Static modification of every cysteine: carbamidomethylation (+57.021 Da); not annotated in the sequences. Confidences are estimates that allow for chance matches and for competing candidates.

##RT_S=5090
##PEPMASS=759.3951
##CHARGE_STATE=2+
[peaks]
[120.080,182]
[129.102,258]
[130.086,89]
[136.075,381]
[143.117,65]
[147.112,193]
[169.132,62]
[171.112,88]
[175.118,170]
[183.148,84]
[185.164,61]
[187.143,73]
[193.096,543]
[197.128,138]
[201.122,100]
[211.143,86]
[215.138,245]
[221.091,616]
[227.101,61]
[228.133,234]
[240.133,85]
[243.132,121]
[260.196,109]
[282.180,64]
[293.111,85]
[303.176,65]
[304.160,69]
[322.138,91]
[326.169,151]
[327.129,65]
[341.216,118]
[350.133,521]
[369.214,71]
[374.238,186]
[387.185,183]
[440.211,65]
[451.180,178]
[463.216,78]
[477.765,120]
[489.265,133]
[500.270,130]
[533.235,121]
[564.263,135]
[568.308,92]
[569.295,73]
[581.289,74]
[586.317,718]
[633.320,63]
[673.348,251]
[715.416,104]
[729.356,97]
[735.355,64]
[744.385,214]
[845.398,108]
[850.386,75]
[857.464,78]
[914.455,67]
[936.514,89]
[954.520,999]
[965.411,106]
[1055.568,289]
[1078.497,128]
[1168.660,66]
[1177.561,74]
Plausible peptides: {"GYEITPLASPNDIK": "almost certain, 99%"}
PTMs: none; Matched intensity: 70%; Cleavages seen: 11 of 13; Order not fixed by the main ion series: G1-Y2, N11-D12
Annotated peaks: 129.102 (y1-H2O+), 130.086 (y1-NH3+), 136.075 (immonium Y), 147.112 (y1+), 183.148 (internal PL-CO), 187.143 (internal IT-CO), 193.096 (a2+), 197.128 (internal IT-H2O), 211.143 (internal PL), 215.138 (internal IT), 221.091 (b2+), 243.132 (internal EI), 260.196 (y2+), 282.180 (internal PLA), 293.111 (internal YE), 322.138 (a3+), 327.129 (internal PND), 350.133 (b3+), 369.214 (internal PLAS), 440.211 (internal PNDI), 463.216 (b4+), 477.765 (y9++), 489.265 (y4+), 564.263 (b5+), 568.308 (y5-H2O+), 569.295 (y5-NH3+), 586.317 (y5+), 673.348 (y6+), 744.385 (y7+), 857.464 (y8+), 914.455 (b9-H2O+), 936.514 (y9-H2O+), 954.520 (y9+), 1055.568 (y10+), 1168.660 (y11+)

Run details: Proteolysis: trypsin. Instrument used: Q Exactive Plus. Fragmentation used: HCD.